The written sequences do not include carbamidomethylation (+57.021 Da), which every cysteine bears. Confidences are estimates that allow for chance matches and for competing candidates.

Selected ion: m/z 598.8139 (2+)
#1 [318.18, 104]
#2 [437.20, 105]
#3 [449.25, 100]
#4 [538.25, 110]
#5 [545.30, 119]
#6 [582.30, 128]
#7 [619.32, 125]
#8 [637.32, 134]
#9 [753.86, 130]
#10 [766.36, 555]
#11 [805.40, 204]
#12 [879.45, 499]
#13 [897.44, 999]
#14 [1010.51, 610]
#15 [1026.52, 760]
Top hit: AVFLEVTDLPA plus a sodium ion in place of a proton (+21.982 Da), site not determined
Reliability: fairly high
Alternatives: none in contention
Protein match: ABC1 domain protein (MXAN_0725, Q1DED0); Protein positions: 424-434; Observed mass: 1195.613 Da
Identified fragments: y4 437.20; y5 +T 538.25; y6 +V 637.32; y7 +E 766.36; y8 +L 879.45; y9 +F 1026.52; b3 +AVF 318.18; b8 897.44; b9 +L 1010.51; y6-H2O 619.32

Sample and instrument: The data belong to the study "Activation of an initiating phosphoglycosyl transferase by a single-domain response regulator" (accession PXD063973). The origin of the sample is Myxococcus xanthus DK 1622. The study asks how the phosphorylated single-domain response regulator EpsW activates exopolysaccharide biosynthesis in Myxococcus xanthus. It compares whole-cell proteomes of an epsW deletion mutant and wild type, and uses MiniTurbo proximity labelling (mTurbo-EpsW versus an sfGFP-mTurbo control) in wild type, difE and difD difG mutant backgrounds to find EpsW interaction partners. Protein digestion was performed with trypsin. The instrument was Orbitrap Exploris 480, and the fragmentation method was HCD.